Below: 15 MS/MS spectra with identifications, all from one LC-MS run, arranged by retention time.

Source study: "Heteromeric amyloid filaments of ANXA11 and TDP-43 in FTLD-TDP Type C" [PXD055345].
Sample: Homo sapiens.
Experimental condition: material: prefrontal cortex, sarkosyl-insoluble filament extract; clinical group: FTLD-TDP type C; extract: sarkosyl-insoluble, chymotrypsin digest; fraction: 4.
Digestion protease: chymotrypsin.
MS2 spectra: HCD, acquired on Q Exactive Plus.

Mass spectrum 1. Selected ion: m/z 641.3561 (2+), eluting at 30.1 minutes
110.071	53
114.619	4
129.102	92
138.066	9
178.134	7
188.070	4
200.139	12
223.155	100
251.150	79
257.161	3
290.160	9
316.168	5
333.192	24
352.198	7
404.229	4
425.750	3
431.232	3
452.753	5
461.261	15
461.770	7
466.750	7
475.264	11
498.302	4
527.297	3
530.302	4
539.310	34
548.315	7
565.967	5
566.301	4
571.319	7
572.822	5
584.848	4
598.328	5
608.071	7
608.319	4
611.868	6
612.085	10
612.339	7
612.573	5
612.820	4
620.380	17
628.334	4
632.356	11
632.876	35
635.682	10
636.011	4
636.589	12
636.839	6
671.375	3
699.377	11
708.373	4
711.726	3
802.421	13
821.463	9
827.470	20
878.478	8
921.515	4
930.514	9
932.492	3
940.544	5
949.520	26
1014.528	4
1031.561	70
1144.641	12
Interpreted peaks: imm. H (110.071) | AK internal (200.139) | a2 (223.155) | b2 (251.150) | GAK internal (257.161) | y2-17 (316.168) | y2 (333.192) | b3 (352.198) | y3 (404.229) | b9-17^2 (431.232) | b10-17^2 (466.750) | b10^2 (475.264) | b11-18^2 (530.302) | b11^2 (539.310) | y11^2 (572.822) | parent-18^2 (632.356) | b7 (708.373) | y8 (802.421) | b8 (821.463) | b9 (878.478) | y9 (930.514) | b10-17 (932.492) | b10 (949.520) | y10-17 (1014.528) | y10 (1031.561) | y11 (1144.641)
Matches: {"HITKGGNIGAKW": "near certain"}
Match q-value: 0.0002; From protein: Peroxisomal multifunctional enzyme type 2 (HSD17B4, P51659)

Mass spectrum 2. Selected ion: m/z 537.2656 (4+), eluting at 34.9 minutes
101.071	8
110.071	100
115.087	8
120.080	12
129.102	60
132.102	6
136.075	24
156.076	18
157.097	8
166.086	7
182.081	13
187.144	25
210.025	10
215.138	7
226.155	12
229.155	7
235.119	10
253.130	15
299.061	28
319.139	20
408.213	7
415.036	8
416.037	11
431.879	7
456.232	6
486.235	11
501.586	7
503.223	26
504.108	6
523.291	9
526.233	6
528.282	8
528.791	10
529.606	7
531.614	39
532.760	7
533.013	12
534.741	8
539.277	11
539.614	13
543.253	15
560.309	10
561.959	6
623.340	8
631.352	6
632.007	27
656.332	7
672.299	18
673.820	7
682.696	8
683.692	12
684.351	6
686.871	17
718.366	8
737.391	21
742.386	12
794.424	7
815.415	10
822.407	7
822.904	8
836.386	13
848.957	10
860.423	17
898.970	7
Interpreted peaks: imm. Q (101.071) | imm. H (110.071) | imm. Y (136.075) | y1 (182.081) | y2 (319.139) | b4 (456.232) | b9^2 (486.235) | y4 (503.223) | parent-18^4 (532.760) | parent-17^4 (533.013) | b10-17^2 (534.741) | b5-18 (539.277) | b10^2 (543.253) | b6 (672.299) | y12^2 (673.820) | b13^2 (684.351) | b15^2 (822.407) | b15^2 13C (822.904) | y7 (836.386)
Matches: {"GRQNTDKGNNPKGYLPSHY": "near certain"}
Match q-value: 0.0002; From protein: Pre-mRNA-processing-splicing factor 8 (PRPF8, Q6P2Q9)

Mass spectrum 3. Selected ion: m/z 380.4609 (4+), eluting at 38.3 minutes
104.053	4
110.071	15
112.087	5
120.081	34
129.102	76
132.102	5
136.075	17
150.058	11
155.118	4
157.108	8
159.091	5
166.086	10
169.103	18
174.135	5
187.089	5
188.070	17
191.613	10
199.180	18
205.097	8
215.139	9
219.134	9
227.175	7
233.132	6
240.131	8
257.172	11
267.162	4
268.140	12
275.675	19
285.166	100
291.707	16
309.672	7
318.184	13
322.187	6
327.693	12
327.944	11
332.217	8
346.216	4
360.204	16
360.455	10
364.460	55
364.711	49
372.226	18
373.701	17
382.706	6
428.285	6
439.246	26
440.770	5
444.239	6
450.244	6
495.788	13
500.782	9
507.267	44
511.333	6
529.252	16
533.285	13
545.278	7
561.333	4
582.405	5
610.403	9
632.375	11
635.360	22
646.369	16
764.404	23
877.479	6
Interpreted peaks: imm. M (104.053) | imm. R-17 (112.087) | imm. F (120.081) | y1 (166.086) | b3^2 (191.613) | IL-28 internal (199.180) | IL internal (227.175) | a2 (257.172) | b2-17 (268.140) | b2 (285.166) | y5-17^2 (309.672) | y5^2 (318.184) | y2 (322.187) | parent-64^4 (364.460) | parent-64^4 13C (364.711) | y6-18^2 (373.701) | y6^2 (382.706) | y7^2 (439.246) | y3 (450.244) | y8^2 (495.788) | y4 (507.267) | b4 (529.252) | y5 (635.360) | y6 (764.404) | y7 (877.479)
Matches: {"RQPM[+15.9949]ILEKGQRF": "near certain"}
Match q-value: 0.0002; From protein: Elongation factor Tu, mitochondrial (TUFM, P49411)

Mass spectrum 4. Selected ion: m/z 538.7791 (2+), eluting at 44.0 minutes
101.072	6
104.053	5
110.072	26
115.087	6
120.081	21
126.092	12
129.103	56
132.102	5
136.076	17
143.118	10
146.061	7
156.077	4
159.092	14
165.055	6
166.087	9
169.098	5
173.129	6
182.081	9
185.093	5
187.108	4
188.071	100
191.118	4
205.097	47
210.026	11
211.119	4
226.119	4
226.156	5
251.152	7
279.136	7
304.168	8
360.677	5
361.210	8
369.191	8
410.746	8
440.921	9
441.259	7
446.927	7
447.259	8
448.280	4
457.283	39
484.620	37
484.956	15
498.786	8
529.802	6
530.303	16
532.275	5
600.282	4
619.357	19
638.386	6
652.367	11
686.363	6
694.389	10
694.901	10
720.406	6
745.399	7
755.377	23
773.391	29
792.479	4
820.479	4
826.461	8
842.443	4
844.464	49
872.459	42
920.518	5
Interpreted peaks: a2 (101.072) | imm. W (159.092) | y1 (205.097) | y2 (304.168) | b7 (686.363) | a8 (745.399) | b8-18 (755.377) | b8 (773.391) | a9 (844.464) | b9 (872.459)
Matches: {"GARVTNSSVW": "very likely"}
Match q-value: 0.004; From protein: F-box only protein 2 (FBXO2, Q9UK22)

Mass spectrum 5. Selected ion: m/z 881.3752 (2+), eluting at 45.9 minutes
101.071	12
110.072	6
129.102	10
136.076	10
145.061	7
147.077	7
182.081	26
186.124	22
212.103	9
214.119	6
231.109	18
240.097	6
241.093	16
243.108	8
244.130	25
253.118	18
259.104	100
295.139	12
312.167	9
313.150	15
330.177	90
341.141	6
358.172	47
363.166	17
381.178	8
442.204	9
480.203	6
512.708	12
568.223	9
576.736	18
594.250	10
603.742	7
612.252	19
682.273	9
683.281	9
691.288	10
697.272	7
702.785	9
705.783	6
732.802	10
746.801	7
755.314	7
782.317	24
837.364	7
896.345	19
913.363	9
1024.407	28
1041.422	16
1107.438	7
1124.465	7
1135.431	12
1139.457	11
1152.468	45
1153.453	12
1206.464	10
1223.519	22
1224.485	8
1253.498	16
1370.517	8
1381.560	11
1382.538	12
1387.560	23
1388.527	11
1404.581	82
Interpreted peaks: imm. Q (101.071) | imm. H (110.072) | imm. Y (136.076) | b2 (145.061) | y1 (182.081) | NV-28 internal (186.124) | PN internal (212.103) | NV internal (214.119) | a3 (231.109) | b3-18 (241.093) | NQ internal (243.108) | y2 (253.118) | b3 (259.104) | a4 (330.177) | b4-17 (341.141) | b4 (358.172) | y3-18 (363.166) | y3 (381.178) | NQQA internal (442.204) | PNMH internal (480.203) | b13-18^2 (682.273) | b7-17 (683.281) | b13^2 (691.288) | y12^2 (702.785) | b14-17^2 (746.801) | b14^2 (755.314) | b15-17^2 (782.317) | b8 (837.364) | b11 (1139.457) | b12 (1253.498) | b13 (1381.560) | y12-17 (1387.560) | y12 (1404.581)
Matches: {"GSNVPNMHNGMNQQAY": "near certain"}
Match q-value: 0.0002; From protein: Probable ATP-dependent RNA helicase DDX5 (DDX5, P17844)

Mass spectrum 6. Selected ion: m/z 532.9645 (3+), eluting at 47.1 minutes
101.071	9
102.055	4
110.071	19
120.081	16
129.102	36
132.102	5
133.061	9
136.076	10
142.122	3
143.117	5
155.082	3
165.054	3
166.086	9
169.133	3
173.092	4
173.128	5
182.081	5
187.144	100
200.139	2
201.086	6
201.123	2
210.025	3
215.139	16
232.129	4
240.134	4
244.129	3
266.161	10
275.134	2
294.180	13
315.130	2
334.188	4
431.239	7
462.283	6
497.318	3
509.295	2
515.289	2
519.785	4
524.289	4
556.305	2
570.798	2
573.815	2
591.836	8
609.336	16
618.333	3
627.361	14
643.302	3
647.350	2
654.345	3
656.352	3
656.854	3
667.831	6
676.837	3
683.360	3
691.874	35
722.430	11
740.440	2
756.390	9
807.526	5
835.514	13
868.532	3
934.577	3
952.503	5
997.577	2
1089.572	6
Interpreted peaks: imm. Q (101.071) | imm. E (102.055) | imm. H (110.071) | imm. F (120.081) | y1 (166.086) | AE-28 internal (173.092) | a2 (187.144) | AE internal (201.086) | b2 (215.139) | HK internal (266.161) | y2 (294.180) | EGQ internal (315.130) | PVH internal (334.188) | y3 (431.239) | PVHK internal (462.283) | y10^2 (591.836) | y5 (627.361) | y11-18^2 (647.350) | y11^2 (656.352) | y11^2 13C (656.854) | y12-17^2 (683.360) | y12^2 (691.874) | y6 (740.440) | y7 (868.532) | b9-18 (952.503) | y8 (997.577)
Matches: {"TIAEGQEKIPVHKF": "near certain"}
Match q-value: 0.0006; From protein: Glutaminase kidney isoform, mitochondrial (GLS, O94925)

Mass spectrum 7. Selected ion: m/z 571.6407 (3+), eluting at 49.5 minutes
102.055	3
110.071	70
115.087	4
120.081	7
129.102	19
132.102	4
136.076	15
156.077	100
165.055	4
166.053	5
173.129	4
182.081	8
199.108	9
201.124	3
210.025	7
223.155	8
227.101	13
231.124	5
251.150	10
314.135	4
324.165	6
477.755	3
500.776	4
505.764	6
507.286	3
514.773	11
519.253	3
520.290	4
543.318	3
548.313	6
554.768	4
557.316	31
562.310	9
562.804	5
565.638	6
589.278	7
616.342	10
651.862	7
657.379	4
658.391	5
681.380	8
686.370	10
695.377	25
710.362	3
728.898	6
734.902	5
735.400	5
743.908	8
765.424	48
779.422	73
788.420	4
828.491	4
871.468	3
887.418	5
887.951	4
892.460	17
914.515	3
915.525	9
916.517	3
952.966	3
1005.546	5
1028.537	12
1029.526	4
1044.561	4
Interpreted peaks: imm. E (102.055) | imm. H (110.071) | imm. Y (136.076) | y1 (156.077) | y3 (324.165) | parent-18^3 (565.638) | b10^2 (616.342) | b11^2 (651.862) | b12-18^2 (686.370) | b12^2 (695.377) | b13-18^2 (734.902) | b13-18^2 13C (735.400) | b13^2 (743.908) | b14^2 (779.422)
Matches: {"YLRVERAITEASPAH": "very likely"}
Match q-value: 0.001; From protein: Prostaglandin E synthase 2 (PTGES2, Q9H7Z7)

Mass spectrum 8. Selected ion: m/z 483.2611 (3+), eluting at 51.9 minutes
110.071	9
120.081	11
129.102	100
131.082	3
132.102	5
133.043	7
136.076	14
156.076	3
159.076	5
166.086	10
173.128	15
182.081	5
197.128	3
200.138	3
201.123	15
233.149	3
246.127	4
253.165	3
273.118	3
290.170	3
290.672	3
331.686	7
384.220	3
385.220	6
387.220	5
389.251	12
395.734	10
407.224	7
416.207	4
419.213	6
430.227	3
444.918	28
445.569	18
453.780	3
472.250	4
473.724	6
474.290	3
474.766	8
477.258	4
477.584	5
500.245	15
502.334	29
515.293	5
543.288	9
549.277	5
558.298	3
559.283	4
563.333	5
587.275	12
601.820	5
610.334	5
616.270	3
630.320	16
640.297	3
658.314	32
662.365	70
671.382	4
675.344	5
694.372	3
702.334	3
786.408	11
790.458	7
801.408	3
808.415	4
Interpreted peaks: SA-28 internal (131.082) | y1 (132.102) | imm. C(cam) (133.043) | SA internal (159.076) | AK internal (200.138) | a2 (201.123) | y2 (233.149) | y5^2 (331.686) | b3 (385.220) | y6-17^2 (387.220) | y3 (389.251) | y6^2 (395.734) | y10^3 (407.224) | y11^3 (444.918) | a4 (472.250) | b8^2 (473.724) | y8^2 (474.766) | parent-18^3 (477.258) | parent-17^3 (477.584) | b4 (500.245) | y4 (502.334) | a5 (559.283) | b5 (587.275) | y10-17^2 (601.820) | y10^2 (610.334) | a6 (630.320) | b6 (658.314) | y5 (662.365) | b7 (786.408) | y6 (790.458)
Matches: {"DIRDSAKC[+57.0215]IRTL": "near certain"}
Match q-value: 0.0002

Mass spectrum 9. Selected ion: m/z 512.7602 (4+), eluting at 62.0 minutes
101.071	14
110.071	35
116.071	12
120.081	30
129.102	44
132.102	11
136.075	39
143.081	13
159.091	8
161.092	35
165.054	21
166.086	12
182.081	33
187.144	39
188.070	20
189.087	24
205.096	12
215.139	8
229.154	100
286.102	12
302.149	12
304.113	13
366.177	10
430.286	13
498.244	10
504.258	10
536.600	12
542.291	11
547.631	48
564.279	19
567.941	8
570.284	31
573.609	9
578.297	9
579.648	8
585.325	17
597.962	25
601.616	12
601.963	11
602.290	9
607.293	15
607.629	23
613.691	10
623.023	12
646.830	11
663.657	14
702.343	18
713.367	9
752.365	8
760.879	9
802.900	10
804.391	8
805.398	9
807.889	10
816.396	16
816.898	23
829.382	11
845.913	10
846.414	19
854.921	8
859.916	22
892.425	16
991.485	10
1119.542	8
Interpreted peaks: imm. Q (101.071) | imm. H (110.071) | imm. F (120.081) | y1 (132.102) | imm. Y (136.075) | a2 (161.092) | b2 (189.087) | y2 (229.154) | b3-18 (286.102) | b3 (304.113) | DLH internal (366.177) | b16^3 (607.293) | b16^3 13C (607.629) | b7 (829.382) | b15^2 (846.414)
Matches: {"TSDLHFQVSKDRYGGQPL": "very likely"}
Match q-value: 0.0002; From protein: Heterogeneous nuclear ribonucleoprotein U-like protein 2 (HNRNPUL2, Q1KMD3)

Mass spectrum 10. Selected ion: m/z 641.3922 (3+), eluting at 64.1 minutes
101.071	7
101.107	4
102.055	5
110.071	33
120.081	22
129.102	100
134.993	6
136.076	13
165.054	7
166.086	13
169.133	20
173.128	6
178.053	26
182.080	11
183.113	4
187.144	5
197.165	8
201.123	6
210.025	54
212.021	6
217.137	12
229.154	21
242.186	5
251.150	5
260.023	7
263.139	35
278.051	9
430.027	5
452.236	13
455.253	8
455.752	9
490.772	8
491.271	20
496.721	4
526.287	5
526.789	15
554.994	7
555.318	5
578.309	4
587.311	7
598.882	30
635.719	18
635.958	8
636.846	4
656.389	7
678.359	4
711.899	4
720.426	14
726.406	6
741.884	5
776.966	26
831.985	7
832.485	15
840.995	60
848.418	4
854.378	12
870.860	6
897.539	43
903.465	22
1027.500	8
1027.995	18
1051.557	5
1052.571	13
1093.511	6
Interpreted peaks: imm. Q (101.071) | a1 (101.107) | y3^2 (187.144) | b2 (242.186) | y11^2 (598.882) | parent-17^3 (635.719) | y12^2 (656.389) | y13^2 (720.426) | b6 (726.406) | y14^2 (776.966) | y15-18^2 (831.985) | y15-17^2 (832.485) | y15^2 (840.995) | y16^2 (897.539)
Matches: {"KIQLQDAGRIAAQRKIL": "very likely"}
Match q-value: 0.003; From protein: Mitochondrial glutamate carrier 1 (SLC25A22, Q9H936)

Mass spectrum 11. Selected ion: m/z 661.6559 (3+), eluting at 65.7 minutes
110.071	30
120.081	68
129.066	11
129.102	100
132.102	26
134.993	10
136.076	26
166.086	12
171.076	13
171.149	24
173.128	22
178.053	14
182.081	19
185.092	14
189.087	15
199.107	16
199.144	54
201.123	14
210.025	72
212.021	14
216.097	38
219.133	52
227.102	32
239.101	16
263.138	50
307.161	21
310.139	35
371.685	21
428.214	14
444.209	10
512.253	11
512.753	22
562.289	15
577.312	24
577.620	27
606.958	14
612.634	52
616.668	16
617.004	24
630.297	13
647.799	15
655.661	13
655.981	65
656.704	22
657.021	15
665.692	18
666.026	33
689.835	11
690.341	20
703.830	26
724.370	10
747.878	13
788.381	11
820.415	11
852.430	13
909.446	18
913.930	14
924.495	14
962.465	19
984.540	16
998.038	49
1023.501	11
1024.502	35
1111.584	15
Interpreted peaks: imm. F (120.081) | y1 (166.086) | b6^2 (307.161) | b7^2 (371.685) | y5 (577.312) | b13^2 (630.297) | parent-18^3 (655.661) | parent-17^3 (655.981) | b14^2 (703.830) | y6 (724.370) | y8 (852.430) | y9 (909.446) | y18^2 (913.930)
Matches: {"RGGARDEQGFGGAFPARSF": "very likely"}
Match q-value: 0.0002; From protein: Mitochondrial outer membrane protein SLC25A46 (SLC25A46, Q96AG3)

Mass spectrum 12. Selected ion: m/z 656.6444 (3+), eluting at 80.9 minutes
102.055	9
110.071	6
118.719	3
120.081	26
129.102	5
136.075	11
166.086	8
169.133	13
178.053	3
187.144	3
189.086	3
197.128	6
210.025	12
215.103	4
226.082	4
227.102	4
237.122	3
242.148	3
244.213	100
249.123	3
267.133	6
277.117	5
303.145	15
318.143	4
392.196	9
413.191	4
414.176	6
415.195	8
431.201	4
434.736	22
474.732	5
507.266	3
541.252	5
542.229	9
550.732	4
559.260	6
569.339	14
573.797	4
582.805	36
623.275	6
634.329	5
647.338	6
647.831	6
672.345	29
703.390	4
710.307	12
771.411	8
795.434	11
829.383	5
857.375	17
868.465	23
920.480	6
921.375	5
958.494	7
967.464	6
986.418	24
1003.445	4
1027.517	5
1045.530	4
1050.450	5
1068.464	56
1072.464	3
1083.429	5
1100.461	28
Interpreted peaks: imm. E (102.055) | imm. H (110.071) | imm. F (120.081) | imm. Y (136.075) | y1 (166.086) | a2 (237.122) | y2 (303.145) | y3-18 (413.191) | y3-17 (414.176) | y3 (431.201) | y7^2 (434.736) | LQQH internal (507.266) | y4-18 (541.252) | y4-17 (542.229) | b9^2 (550.732) | y4 (559.260) | b5 (623.275) | y5 (672.345) | PVLQQH internal (703.390) | b6 (710.307) | y6 (771.411) | a7 (829.383) | b7 (857.375) | y7 (868.465) | b8 (986.418) | a9 (1072.464) | b9-17 (1083.429) | b9 (1100.461)
Matches: {"TYRSDSFENPVLQQHF": "near certain"}
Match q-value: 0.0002; From protein: X-ray repair cross-complementing protein 6 (XRCC6, P12956)

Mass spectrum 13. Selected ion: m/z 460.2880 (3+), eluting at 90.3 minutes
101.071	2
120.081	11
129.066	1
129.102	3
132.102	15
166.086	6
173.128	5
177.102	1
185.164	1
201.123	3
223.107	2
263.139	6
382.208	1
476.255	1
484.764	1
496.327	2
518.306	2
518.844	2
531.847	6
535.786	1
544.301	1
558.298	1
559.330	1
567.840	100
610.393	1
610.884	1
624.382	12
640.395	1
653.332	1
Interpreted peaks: y1 (132.102) | a2 (185.164) | b10-17^2 (559.330) | b10^2 (567.840) | b11^2 (624.382) | y11^2 (640.395) | PNRGID internal (653.332)
Matches: {"VLRIPNRGIDLL": "very likely"}
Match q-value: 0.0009; From protein: Matrin-3 (MATR3, P43243)

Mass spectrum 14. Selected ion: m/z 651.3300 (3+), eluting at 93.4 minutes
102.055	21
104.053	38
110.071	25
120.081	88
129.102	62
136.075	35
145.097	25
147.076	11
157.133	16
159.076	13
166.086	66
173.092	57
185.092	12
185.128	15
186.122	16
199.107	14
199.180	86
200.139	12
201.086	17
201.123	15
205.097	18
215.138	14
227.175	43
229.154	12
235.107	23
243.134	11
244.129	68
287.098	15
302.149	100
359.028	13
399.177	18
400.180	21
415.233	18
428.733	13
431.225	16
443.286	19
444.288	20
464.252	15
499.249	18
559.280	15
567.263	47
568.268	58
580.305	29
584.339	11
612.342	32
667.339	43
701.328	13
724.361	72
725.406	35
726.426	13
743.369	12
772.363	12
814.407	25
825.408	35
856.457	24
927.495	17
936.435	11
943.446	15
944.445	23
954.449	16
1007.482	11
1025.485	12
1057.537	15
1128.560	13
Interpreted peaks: imm. E (102.055) | imm. M (104.053) | imm. F (120.081) | y1 (166.086) | a2 (199.180) | b2 (227.175) | GGGD internal (287.098) | VLMA internal (415.233) | y6 (580.305) | y7 (667.339) | y8 (724.361) | y9 (825.408) | b9 (856.457) | b10 (927.495) | y10-18 (936.435) | y10 (954.449) | y11-18 (1007.482) | y11 (1025.485)
Matches: {"ILGGGDVLMAAETGSGKTGAF": "near certain"}
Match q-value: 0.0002; From protein: ATP-dependent RNA helicase DDX1 (DDX1, Q92499)

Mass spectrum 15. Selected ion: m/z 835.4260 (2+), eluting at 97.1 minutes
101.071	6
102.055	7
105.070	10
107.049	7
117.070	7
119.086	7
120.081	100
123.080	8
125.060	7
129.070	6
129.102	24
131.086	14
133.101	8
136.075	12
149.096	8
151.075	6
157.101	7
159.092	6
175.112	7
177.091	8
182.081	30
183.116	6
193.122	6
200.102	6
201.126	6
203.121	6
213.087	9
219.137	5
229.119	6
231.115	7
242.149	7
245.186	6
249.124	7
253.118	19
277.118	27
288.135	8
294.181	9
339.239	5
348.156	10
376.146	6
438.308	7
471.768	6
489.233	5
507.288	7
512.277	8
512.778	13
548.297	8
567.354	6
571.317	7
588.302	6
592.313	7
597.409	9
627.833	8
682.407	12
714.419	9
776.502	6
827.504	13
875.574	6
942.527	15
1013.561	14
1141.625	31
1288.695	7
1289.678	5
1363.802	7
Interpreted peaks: imm. Q (101.071) | imm. E (102.055) | imm. F (120.081) | imm. Y (136.075) | y1 (182.081) | AQ internal (200.102) | VE internal (229.119) | EF-28 internal (249.124) | y2 (253.118) | EF internal (277.118) | b3 (339.239) | FEA internal (348.156) | b4 (438.308) | b8^2 (471.768) | b9^2 (507.288) | b5 (567.354) | b10^2 (571.317) | b6 (714.419) | b7 (827.504) | b8 (942.527) | b9 (1013.561) | b10 (1141.625) | b11 (1288.695)
Matches: {"KPIVEFIDAQFEAY": "near certain"}
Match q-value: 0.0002; From protein: Septin-6 (SEPTIN6, Q14141)